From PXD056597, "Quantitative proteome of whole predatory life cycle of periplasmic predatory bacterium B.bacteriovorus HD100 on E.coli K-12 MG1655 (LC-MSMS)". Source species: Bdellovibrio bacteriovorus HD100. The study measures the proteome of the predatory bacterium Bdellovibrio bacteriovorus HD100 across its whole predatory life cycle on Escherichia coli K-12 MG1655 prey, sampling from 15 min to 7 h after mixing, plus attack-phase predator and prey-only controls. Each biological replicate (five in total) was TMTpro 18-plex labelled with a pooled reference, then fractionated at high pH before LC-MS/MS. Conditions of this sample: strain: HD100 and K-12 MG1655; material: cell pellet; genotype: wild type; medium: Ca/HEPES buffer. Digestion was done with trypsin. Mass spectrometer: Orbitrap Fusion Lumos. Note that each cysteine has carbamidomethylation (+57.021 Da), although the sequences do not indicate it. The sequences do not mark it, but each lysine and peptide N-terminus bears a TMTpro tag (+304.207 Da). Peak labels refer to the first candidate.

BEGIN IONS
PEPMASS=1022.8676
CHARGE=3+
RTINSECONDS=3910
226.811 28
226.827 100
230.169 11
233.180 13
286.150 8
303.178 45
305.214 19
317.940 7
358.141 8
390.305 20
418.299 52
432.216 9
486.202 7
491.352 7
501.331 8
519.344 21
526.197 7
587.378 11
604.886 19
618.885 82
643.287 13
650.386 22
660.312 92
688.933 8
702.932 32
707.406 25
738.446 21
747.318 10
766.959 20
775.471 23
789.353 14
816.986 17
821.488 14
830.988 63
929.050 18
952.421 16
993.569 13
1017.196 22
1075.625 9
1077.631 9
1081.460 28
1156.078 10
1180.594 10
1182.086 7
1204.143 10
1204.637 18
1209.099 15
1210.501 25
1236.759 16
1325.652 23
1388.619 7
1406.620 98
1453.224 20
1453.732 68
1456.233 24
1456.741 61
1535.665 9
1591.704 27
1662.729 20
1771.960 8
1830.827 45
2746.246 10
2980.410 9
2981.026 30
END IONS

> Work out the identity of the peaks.
y2 +QR 303.18, y3 +E 432.22, y5 +PM 660.31, y6 +E 789.35, y7 +Y 952.42, y8 +E 1081.46, y9 +E 1210.50, y11 +PV 1406.62, y13 +GQ 1591.70, y14 +A 1662.73, y16 +PA 1830.83, y18^2+ +PK 1180.59, y19^2+ +G 1209.10, b1 +L 418.30, b2 +T 519.34, b3 +M 650.39, b4 +G 707.41, b6 +PK 1236.76, b6^2+ 618.89, b8^2+ +PA 702.93, b9^2+ +A 738.45, b10^2+ +G 766.96, b11^2+ +Q 830.99, b13^2+ +PV 929.05, b14^2+ +E 993.57, b17^2+ +EYE 1204.14, y2-NH3 286.15, y5-NH3 643.29, y11-H2O 1388.62, b2-H2O 501.33, a1 390.31, a2 491.35, precursor-NH3^3+ 1017.20, EPM internal 358.14, PMEQ internal 486.20, GPK internal 587.38, PVEEYE internal 747.32, whole tag 305.21, b17^2+ 13C 1204.64

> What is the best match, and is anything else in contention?
LTMGPKPAAGQPVEEYEPMEQR
ID confidence: 99%

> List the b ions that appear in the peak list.
b1, b2, b3, b4, b6, b8, b9, b10, b11, b13, b14 and b17.

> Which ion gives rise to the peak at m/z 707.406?
Peak at m/z 707.406, assigned b4: the first 4 residues (LTMG), charge 1+.